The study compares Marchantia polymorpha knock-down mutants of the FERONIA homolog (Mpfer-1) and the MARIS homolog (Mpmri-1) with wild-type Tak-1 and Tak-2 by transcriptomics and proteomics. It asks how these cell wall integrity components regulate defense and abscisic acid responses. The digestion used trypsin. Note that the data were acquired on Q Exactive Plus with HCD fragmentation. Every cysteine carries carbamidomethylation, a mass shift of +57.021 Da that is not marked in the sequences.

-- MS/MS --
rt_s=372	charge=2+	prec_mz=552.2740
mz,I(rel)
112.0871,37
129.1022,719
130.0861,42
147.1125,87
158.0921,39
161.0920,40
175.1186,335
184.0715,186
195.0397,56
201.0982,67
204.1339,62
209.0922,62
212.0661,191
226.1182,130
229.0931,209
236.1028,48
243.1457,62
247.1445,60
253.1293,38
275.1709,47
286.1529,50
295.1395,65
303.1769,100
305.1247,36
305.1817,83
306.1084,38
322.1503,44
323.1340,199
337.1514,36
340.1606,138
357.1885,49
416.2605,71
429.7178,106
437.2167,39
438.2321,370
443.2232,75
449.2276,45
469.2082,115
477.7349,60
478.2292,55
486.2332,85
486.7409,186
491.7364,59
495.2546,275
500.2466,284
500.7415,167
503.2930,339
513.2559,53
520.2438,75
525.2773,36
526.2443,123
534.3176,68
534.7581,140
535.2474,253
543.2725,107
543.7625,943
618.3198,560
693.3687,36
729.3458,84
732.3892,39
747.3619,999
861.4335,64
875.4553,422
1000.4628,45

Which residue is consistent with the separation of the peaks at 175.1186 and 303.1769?
The separation is 128.0583, consistent with glutamine (Q) at residue mass 128.0586.

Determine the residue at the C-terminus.
Arginine, R.

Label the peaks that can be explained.
112.0871: Imm-R-NH3, 158.0921: y1-NH3, 175.1186: y1, 201.0982: a2, 212.0661: b2-NH3, 229.0931: b2, 243.1457: y4-H2O++, 286.1529: y2-NH3, 303.1769: y2, 340.1606: b3-NH3, 357.1885: b3, 416.2605: y3, 429.7178: y7-NH3++, 438.2321: y7++, 469.2082: b4-NH3, 486.2332: b4, 486.7409: y8-NH3++, 495.2546: y8++, 503.2930: y4, 543.2725: prec-H2O++, 543.7625: prec-NH3++, 618.3198: y5, 729.3458: y6-H2O, 747.3619: y6, 875.4553: y7

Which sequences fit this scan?
NNKEDSLQR (very high, 99%)

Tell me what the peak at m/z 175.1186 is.
The peak at m/z 175.1186 comes from y1, that is, the last residue (R), charge 1+.

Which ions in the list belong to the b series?
b2, b3 and b4.

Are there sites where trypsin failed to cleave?
Yes: after K3 (1 in all).